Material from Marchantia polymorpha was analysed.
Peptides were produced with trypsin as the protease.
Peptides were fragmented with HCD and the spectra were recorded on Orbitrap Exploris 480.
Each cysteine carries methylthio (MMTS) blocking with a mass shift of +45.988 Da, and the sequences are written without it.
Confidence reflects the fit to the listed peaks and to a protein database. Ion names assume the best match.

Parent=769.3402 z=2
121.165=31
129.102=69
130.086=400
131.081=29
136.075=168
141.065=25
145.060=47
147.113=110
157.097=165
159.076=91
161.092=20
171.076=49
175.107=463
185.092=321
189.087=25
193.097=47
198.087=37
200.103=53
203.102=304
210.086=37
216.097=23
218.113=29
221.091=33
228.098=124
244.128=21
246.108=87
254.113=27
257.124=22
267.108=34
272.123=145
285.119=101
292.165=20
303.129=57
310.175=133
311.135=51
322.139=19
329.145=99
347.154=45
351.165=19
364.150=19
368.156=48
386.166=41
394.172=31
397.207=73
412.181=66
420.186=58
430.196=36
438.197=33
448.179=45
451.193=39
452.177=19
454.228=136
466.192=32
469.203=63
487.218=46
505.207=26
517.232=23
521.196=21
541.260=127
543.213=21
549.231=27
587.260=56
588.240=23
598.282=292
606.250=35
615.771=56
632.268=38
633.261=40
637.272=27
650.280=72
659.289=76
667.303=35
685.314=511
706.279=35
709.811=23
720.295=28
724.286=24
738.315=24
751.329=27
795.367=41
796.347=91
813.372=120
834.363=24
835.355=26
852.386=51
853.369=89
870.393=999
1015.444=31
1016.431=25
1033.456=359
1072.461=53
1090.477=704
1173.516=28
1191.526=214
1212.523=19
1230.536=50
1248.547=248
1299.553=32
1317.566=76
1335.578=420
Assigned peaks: 129.102 (y1-H2O+), 130.086 (y1-NH3+), 131.081 (int GT-CO), 136.075 (imm. Y), 141.065 (int GT-H2O), 145.060 (int SG), 147.113 (y1+), 159.076 (int GT), 161.092 (int TS-CO), 171.076 (int TS-H2O), 175.107 (a2+), 185.092 (b2-H2O+), 189.087 (int TS), 193.097 (int GY-CO), 198.087 (int QS-H2O), 203.102 (b2+), 216.097 (int QS), 221.091 (int GY), 228.098 (int TSG-H2O), 246.108 (int TSG), 272.123 (b3-H2O+), 292.165 (y2-H2O+), 303.129 (int SGTG), 310.175 (y2+), 322.139 (int TGY), 329.145 (b4-H2O+), 347.154 (b4+), 397.207 (y3+), 430.196 (b5-H2O+), 454.228 (y4+), 487.218 (b6-H2O+), 517.232 (y10++), 541.260 (y5+), 587.260 (y12-H2O++), 598.282 (y6+), 615.771 (y13-H2O++), 650.280 (b7-H2O+), 659.289 (y14-H2O++), 667.303 (y7-H2O+), 685.314 (y7+), 709.811 (y15-H2O++), 795.367 (y8-H2O+), 796.347 (y8-NH3+), 813.372 (y8+), 835.355 (b9-H2O+), 852.386 (y9-H2O+), 853.369 (b9+), 870.393 (y9+), 1015.444 (y10-H2O+), 1016.431 (y10-NH3+), 1033.456 (y10+), 1072.461 (y11-H2O+), 1090.477 (y11+), 1173.516 (y12-H2O+), 1191.526 (y12+), 1230.536 (y13-H2O+), 1248.547 (y13+), 1317.566 (y14-H2O+), 1335.578 (y14+)
Best match: TTSGTGYGQSGSGSYK
Certainty: 99%
Other candidates: nothing close
Elemental formula: C63H96N18O27 | Theoretical neutral mass: 1536.6692 Da | Precursor mass error: -2.2 ppm | Share of listed intensity explained: 84% | Cleavages seen: 14 of 15 | From protein: Uncharacterized protein (AXG93_1998s1250, A0A176VPV7) | Location: 145-160 | Species: Marchantia polymorpha | Order taken from the database: none